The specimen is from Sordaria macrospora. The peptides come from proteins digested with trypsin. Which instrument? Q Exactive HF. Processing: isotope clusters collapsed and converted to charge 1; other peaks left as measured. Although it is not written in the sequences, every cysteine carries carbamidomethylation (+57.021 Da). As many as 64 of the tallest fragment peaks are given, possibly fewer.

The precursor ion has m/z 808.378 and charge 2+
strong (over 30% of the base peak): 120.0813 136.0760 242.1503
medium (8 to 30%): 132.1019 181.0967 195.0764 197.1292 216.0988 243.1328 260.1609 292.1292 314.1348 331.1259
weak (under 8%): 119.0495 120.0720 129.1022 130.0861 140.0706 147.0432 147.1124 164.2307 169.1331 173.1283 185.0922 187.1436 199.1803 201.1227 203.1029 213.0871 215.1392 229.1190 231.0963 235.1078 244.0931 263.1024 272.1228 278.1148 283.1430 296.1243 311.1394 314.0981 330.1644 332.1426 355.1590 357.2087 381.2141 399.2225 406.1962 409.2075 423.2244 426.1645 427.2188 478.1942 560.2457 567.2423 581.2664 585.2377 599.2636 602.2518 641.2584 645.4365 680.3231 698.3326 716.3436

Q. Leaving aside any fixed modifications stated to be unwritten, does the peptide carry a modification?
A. No, none.

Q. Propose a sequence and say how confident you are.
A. ETTIDGVSQDFYQL, probability 0.99

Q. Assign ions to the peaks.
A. 132.1019 [y(1)] | 260.1609 [y(2)] | 423.2244 [y(3)] | 231.0963 [b(2)] | 332.1426 [b(3)] | 560.2457 [b(5)] | 716.3436 [b(7)] | 242.1503 [y(2)-18] | 243.1328 [y(2)-17] | 406.1962 [y(3)-17] | 213.0871 [b(2)-18] | 314.1348 [b(3)-18] | 427.2188 [b(4)-18] | 599.2636 [b(6)-18] | 698.3326 [b(7)-18] | 203.1029 [a(2)] | 187.1436 [internal TI-28] | 197.1292 [internal TI-18] | 201.1227 [internal ID-28] | 215.1392 [internal TI] | 216.0988 [internal SQ] | 229.1190 [internal ID] | 235.1078 [internal DF-28] | 244.0931 [internal QD] | 263.1024 [internal DF] | 272.1228 [internal DGV] | 283.1430 [internal FY-28] | 292.1292 [internal YQ] | 311.1394 [internal FY] | 330.1644 [internal TID] | 331.1259 [internal SQD] | 426.1645 [internal DFY] | 478.1942 [internal SQDF] | 120.0813 [immonium F] | 136.0760 [immonium Y]

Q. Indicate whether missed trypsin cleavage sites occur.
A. No missed sites.